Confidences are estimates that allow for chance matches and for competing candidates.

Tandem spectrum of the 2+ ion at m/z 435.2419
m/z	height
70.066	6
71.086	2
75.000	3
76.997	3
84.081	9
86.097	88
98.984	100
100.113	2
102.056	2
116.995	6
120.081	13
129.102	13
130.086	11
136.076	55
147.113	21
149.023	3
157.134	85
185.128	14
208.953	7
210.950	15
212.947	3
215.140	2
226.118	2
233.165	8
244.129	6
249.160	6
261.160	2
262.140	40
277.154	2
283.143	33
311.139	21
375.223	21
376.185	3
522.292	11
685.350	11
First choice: ALYFIDK
Est. probability: 99%
PTMs: none; Elemental formula: C43H64N8O11; Share of listed intensity explained: 75%; Measured neutral mass: 868.469 Da; Specificity: one end was not made by the enzyme; Residues the ladder does not order: A1-L2
Peak annotations:
84.081	Imm-K-17
86.097	Imm-L/I
120.081	Imm-F
129.102	y1-18
130.086	y1-17
136.076	Imm-Y
147.113	y1
157.134	a2
185.128	b2
233.165	FI-28 internal
244.129	y2-18
249.160	LY-28 internal
261.160	FI internal
262.140	y2
277.154	LY internal
283.143	YF-28 internal
311.139	YF internal
375.223	y3
376.185	FID internal
522.292	y4
685.350	y5

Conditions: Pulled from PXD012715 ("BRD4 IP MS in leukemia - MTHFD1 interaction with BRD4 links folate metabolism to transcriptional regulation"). Origin (species): Homo sapiens. The sample: material: nuclear extract of leukemia cells; treatment: anti-BRD4 pull-down; extract: BRD4 immunopurification, on-bead digest. Proteins were cut into peptides with trypsin. Precursors were fragmented using HCD; instrument: Q Exactive.